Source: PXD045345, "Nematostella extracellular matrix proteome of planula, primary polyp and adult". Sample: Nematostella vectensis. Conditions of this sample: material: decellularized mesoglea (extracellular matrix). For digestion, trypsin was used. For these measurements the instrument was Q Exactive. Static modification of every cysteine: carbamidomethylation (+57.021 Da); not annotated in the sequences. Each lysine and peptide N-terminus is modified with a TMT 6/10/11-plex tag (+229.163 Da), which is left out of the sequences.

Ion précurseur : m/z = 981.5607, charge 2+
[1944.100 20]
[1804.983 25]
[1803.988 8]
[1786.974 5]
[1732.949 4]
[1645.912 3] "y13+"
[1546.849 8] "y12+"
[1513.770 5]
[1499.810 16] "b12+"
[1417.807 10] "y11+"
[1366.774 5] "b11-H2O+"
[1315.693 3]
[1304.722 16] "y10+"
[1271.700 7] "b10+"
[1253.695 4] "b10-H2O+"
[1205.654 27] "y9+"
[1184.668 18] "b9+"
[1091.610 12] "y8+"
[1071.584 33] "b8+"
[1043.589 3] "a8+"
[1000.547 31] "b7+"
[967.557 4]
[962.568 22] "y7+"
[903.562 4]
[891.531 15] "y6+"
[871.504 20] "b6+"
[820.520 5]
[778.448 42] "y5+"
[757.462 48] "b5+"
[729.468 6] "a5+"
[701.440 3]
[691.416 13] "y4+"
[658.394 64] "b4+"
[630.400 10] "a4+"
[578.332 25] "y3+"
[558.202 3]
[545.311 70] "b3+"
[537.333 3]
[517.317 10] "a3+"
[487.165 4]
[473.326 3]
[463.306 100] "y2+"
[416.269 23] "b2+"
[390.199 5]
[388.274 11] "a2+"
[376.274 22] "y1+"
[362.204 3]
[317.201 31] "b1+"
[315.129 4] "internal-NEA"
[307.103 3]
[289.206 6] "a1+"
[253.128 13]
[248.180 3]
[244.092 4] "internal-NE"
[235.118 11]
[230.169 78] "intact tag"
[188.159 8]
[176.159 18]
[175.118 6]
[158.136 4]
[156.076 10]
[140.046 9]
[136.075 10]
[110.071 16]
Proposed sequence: SVELVNEAISIDSK, 0.99
Modifications: only the fixed ones; Formula: C80[13C]8H150N18[15N]2O29; Precursor error: -0.9 ppm; Backbone bonds with an ion: 13 of 13; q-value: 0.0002; Organism: Nematostella vectensis